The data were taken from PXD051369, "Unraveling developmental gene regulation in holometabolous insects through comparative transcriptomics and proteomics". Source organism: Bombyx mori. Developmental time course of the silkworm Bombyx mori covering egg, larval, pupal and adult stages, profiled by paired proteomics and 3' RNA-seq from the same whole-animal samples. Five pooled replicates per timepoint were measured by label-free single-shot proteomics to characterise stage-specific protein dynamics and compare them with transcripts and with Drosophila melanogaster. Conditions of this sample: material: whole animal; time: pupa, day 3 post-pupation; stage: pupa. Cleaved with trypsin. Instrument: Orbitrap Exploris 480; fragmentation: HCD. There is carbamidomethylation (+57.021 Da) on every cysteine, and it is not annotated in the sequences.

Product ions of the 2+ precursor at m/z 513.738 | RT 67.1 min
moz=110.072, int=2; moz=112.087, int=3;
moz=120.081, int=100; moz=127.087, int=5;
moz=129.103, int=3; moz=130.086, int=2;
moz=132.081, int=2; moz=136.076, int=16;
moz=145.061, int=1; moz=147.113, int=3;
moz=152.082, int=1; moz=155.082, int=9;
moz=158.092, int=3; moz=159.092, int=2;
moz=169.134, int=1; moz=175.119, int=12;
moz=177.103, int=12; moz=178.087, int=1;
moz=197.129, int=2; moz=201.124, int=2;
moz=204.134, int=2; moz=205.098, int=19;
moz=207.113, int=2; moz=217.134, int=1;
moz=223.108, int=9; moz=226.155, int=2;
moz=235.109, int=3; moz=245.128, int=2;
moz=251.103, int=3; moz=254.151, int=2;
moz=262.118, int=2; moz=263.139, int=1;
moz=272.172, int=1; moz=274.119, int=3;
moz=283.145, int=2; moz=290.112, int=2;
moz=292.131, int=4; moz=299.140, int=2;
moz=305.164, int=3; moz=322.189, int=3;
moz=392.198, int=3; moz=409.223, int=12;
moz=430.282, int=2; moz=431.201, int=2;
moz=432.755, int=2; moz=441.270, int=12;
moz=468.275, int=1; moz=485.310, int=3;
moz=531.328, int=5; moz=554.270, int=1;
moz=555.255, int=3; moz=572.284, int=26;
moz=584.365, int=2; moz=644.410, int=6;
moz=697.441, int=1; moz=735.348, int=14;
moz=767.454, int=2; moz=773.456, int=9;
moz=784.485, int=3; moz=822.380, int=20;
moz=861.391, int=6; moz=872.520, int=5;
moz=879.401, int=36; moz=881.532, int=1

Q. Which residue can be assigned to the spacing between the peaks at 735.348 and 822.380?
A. The spacing comes out at 87.032. That corresponds to serine (S), residue mass 87.032.

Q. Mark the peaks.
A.
  175.12 y1
  322.19 y2
  409.22 y3
  572.28 y4
  735.35 y5
  822.38 y6
  879.40 y7
  205.10 b2
  292.13 b3
  158.09 y1-NH3
  305.16 y2-NH3
  392.20 y3-NH3
  554.27 y4-H2O
  555.26 y4-NH3
  861.39 y7-H2O
  431.20 y7-H2O^2
  274.12 b3-H2O
  177.10 a2
  145.06 internal GS
  207.11 internal SF-CO
  223.11 internal SY-CO
  235.11 internal SF
  251.10 internal SY
  112.09 imm(R-NH3)
  120.08 imm(F)
  136.08 imm(Y)

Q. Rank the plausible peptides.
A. FGSYYSFR (confidence 99%)
Likely also present: GPVELTGVVR (2+), giving b2 155.08, b3 254.15, y5 531.33, y6 644.41, y7 773.46, y8 872.52